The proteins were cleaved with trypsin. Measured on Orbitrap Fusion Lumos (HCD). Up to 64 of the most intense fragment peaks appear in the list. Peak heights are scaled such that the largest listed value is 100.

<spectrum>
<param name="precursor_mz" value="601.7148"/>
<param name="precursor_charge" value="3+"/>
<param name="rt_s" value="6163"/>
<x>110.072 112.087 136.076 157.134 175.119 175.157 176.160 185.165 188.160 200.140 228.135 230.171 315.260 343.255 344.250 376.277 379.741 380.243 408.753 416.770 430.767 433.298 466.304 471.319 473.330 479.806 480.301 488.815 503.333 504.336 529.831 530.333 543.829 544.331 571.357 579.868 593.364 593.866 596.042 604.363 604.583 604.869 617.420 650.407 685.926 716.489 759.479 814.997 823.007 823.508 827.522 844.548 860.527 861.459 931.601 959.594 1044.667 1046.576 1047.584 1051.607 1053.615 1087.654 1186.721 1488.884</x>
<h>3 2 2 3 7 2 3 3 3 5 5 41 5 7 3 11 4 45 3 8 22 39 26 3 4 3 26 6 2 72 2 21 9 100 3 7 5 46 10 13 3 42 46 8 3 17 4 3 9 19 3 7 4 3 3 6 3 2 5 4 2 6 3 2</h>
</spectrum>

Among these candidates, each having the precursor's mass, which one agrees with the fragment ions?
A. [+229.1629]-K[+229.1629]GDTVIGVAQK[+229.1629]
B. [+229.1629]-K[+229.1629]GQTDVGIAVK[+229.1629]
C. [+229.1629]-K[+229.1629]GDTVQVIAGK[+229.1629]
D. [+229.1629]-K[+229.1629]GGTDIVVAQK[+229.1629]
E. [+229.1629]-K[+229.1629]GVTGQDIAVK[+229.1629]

Final answer: C, [+229.1629]-K[+229.1629]GDTVQVIAGK[+229.1629]. The b and y ions that match come to 11 for A, 4 for B, 19 for C, 3 for D and 4 for E.

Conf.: very strong
Fragment ions: 200.140: int. VQ-CO, 228.135: int. VQ, 230.171: tag ion, 376.277: y1+, 380.243: b3++, 430.767: b4++, 433.298: y2+, 480.301: b5++, 504.336: y3+, 544.331: b6++, 593.866: b7++, 596.042: p-NH3+++, 617.420: y4+, 650.407: b8++, 685.926: b9++, 716.489: y5+, 759.479: b3+, 827.522: y6-NH3+, 844.548: y6+, 860.527: b4+, 931.601: a5+, 959.594: b5+, 1044.667: y8+, 1087.654: b6+, 1186.721: b7+